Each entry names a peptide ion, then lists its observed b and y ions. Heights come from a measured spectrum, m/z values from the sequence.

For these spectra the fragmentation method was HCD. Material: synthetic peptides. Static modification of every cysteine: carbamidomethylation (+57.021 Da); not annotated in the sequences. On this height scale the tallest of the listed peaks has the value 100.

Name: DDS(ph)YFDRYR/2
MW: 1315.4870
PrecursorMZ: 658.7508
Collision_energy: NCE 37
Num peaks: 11
175.119 100 y1
231.061 17 b2
305.159 15 y4 2+
338.182 73 y2
378.693 37 y5 2+
398.060 4 b3
460.225 90 y6 2+
494.283 63 y3
609.310 12 y4
756.379 12 y5
919.442 4 y6

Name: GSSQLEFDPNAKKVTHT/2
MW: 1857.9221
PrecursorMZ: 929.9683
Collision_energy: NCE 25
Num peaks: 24
257.124 23 y2
358.172 18 y3
360.151 7 b4
457.241 9 y4
473.235 14 b5
585.336 9 y5
602.278 17 b6
693.854 9 y12 2+
749.346 10 b7
750.396 9 y13 2+
814.426 9 y14 2+
857.942 10 y15 2+
864.373 35 b8
870.439 72 b16 2+
898.510 5 y8
995.563 100 y9
1110.590 26 y10
1146.506 6 b11
1257.659 29 y11
1274.601 5 b12
1386.701 31 y12
1402.696 6 b13
1501.765 15 b14
1602.812 10 b15

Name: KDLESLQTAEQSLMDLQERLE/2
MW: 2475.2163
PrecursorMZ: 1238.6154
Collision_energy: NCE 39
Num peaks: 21
148.060 3 y1
244.129 37 b2
261.145 4 y2
357.213 22 b3
417.246 31 y3
486.256 12 b4
546.288 14 y4
573.288 12 b5
674.347 16 y5
686.372 13 b6
787.431 100 y6
814.430 8 b7
902.458 19 y7
915.478 3 b8
986.515 2 b9
1033.498 18 y8
1146.582 10 y9
1233.614 20 y10
1361.673 11 y11
1490.716 6 y12
1561.753 4 y13

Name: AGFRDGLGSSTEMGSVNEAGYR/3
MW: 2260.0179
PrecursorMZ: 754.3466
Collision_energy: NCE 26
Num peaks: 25
175.119 9 y1
395.204 16 y3
466.241 20 y4
525.254 7 b11 2+
542.248 12 y10 2+
589.775 15 b12 2+
595.283 16 y5
655.296 5 b13 2+
683.806 6 b14 2+
709.326 68 y6
717.368 11 b7
774.389 8 b8
808.395 19 y7
833.878 4 b17 2+
861.421 17 b9
895.427 34 y8
948.453 15 b10
952.448 100 y9
1049.501 15 b11
1083.489 43 y10
1178.544 37 b12
1212.531 12 y11
1309.584 11 b13
1366.606 4 b14
1453.638 5 b15

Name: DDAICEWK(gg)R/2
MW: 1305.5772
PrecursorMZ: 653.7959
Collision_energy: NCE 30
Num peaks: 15
175.119 10 y1
231.061 26 b2
302.098 66 b3
415.182 7 b4
417.257 8 y2
446.708 10 y5 2+
503.250 8 y6 2+
538.769 3 y7 2+
575.213 1 b5
603.336 19 y3
704.256 1 b6
732.379 25 y4
892.409 100 y5
1005.493 16 y6
1076.531 4 y7

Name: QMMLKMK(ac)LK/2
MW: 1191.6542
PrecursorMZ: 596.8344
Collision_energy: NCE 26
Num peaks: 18
260.106 43 b2
260.197 16 y2
345.223 3 y5 2+
391.147 23 b3
401.765 11 y6 2+
430.302 18 y3
467.285 30 y7 2+
504.231 7 b4
523.782 6 b8 2+
532.805 32 y8 2+
561.343 52 y4
632.326 2 b5
689.438 67 y5
763.366 7 b6
802.522 51 y6
933.562 100 y7
1046.556 13 b8
1064.603 11 y8

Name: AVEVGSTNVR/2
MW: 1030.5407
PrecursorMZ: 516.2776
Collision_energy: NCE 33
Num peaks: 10
171.113 48 b2
175.119 16 y1
274.187 2 y2
300.155 25 b3
388.230 5 y3
489.278 12 y4
576.310 13 y5
633.331 100 y6
732.400 56 y7
861.442 66 y8